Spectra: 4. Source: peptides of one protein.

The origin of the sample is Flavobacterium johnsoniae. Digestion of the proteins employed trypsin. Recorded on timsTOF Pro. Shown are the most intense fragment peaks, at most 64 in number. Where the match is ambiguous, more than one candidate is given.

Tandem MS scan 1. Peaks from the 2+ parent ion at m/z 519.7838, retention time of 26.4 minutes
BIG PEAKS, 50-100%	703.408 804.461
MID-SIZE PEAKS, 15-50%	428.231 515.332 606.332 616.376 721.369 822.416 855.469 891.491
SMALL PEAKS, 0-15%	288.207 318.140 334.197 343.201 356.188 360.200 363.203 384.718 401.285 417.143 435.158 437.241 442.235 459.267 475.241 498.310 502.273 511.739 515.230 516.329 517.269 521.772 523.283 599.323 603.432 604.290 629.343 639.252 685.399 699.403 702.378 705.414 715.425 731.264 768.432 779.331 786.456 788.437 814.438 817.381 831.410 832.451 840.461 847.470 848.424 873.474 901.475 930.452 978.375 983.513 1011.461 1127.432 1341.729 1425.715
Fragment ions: 804.461 -> y7+, 703.408 -> y6+, 891.491 -> y8+, 616.376 -> y5+, 515.332 -> y4+, 873.474 -> y8-H2O+, 685.399 -> y6-H2O+, 401.285 -> y3+, 786.456 -> y7-H2O+, 318.140 -> b3-H2O+, 437.241 -> y8-H2O++, 498.310 -> y4-NH3+, 288.207 -> y2+, 343.201 -> y6-H2O++
Proposed peptide: FSTSTNIIR (99%)

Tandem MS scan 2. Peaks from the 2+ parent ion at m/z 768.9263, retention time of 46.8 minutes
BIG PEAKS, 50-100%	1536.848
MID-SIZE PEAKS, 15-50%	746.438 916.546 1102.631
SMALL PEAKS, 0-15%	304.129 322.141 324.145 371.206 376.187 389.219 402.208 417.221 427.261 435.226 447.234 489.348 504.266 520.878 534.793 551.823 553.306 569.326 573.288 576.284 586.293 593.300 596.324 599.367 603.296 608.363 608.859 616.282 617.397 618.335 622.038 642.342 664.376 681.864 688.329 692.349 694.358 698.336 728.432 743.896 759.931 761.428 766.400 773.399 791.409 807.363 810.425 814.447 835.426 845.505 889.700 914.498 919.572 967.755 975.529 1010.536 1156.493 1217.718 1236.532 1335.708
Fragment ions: 1536.848 -> prec+, 916.546 -> y8+, 1102.631 -> y9+, 746.438 -> y6+, 322.141 -> b3+, 435.226 -> b4+, 551.823 -> y9++, 304.129 -> b3-H2O+, 845.505 -> y7+, 728.432 -> y6-H2O+, 759.931 -> prec-H2O++, 617.397 -> y5+, 791.409 -> b7+, 692.349 -> b6+, 603.296 -> b5-H2O+, 773.399 -> b7-H2O+, 608.363 -> y10++, 489.348 -> y4+, 417.221 -> b4-H2O+
Proposed peptide: SSFLWAVEQTLKK (99%)

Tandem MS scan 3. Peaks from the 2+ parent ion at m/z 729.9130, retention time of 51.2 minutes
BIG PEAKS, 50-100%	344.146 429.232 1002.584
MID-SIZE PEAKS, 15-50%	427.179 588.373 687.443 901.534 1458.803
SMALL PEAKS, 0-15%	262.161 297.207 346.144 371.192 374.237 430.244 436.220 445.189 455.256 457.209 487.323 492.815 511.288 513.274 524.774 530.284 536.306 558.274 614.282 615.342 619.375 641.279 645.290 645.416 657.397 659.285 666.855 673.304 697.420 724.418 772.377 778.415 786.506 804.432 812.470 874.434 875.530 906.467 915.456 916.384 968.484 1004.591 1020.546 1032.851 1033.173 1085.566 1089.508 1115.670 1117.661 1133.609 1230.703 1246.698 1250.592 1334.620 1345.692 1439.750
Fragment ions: 1002.584 -> y9+, 344.146 -> b3+, 429.232 -> internal-ITDV, 687.443 -> y6+, 588.373 -> y5+, 901.534 -> y8+, 1458.803 -> prec+, 772.377 -> b7+, 786.506 -> y7+, 487.323 -> y4+, 374.237 -> y3+, 1115.670 -> y10+, 1230.703 -> y11+, 673.304 -> b6+, 558.274 -> b5+, 530.284 -> a5+, 1085.566 -> b10+
Proposed peptide: IDDITDVVTLLNK (99%)

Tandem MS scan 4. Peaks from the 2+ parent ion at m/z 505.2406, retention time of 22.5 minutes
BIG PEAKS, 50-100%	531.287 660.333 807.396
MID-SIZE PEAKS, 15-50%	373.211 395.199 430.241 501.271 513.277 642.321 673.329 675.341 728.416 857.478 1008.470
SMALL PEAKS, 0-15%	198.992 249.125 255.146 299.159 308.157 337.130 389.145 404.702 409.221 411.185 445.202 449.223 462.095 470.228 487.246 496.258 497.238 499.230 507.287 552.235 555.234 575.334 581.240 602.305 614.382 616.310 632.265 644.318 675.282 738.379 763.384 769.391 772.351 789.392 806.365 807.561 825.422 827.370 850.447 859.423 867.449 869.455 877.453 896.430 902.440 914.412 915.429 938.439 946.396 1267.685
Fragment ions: 531.287 -> y5+, 807.396 -> y7+, 660.333 -> y6+, 430.241 -> y4+, 642.321 -> y6-H2O+, 395.199 -> y7-H2O++, 513.277 -> y5-H2O+, 938.439 -> y8+, 255.146 -> y2-NH3+, 789.392 -> y7-H2O+
Proposed peptide: AMFETGTPR (99%)

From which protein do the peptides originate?
ATP-binding protein (Fjoh_3012, A5FFI7).

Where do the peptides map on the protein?
FSTSTNIIR (5-13), SSFLWAVEQTLKK (56-68), IDDITDVVTLLNK (443-455), AMFETGTPR (467-475).

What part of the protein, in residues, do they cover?
Of the 1071 residues in the protein, the peptides cover 44, or 4%.